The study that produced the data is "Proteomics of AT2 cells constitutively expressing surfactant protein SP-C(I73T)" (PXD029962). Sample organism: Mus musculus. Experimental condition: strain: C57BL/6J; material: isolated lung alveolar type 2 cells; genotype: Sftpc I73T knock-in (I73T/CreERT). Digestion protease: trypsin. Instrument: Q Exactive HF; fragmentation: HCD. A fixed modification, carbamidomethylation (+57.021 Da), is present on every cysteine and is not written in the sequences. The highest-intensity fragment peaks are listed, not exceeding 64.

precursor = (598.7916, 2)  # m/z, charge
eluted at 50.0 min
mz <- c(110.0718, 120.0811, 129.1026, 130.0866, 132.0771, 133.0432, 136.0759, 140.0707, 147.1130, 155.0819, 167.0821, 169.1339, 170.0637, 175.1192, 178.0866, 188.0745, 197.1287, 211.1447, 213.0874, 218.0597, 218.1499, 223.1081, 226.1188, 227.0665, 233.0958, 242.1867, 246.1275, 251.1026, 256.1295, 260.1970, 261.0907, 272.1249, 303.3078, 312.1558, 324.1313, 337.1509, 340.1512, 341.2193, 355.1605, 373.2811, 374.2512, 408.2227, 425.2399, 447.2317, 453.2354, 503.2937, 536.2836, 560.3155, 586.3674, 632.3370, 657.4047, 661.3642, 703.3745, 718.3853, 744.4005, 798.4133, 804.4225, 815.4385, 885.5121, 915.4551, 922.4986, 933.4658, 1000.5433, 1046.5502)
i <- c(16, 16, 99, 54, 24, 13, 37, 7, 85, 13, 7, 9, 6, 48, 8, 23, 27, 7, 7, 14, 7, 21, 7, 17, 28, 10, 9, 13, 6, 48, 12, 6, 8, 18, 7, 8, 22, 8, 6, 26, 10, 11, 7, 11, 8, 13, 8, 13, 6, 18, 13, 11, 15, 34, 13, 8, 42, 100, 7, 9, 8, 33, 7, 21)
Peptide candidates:
- YSMPGTLNSRA: 0.99
Theoretical neutral mass: 1195.5656 Da | Error: +2.6 ppm | Explained intensity: 24% | Bond coverage: 6 of 10 | Protein: PDZ and LIM domain protein 2 (Pdlim2, Q8R1G6) | Position in protein: 339-349 | Taxon: Mus musculus | Precursor neutral mass: 1195.569 Da
Fragment matches:
ion	m/z
y8+	815.4385
Y immonium	136.0759
y7+	718.3853
b2-H2O+	233.0958
a2+	223.1081
y5+	560.3155
b2+	251.1026
y8++	408.2227
y6+	661.3642
y4+	447.2317
y8-NH3+	798.4133
internal-PGT	256.1295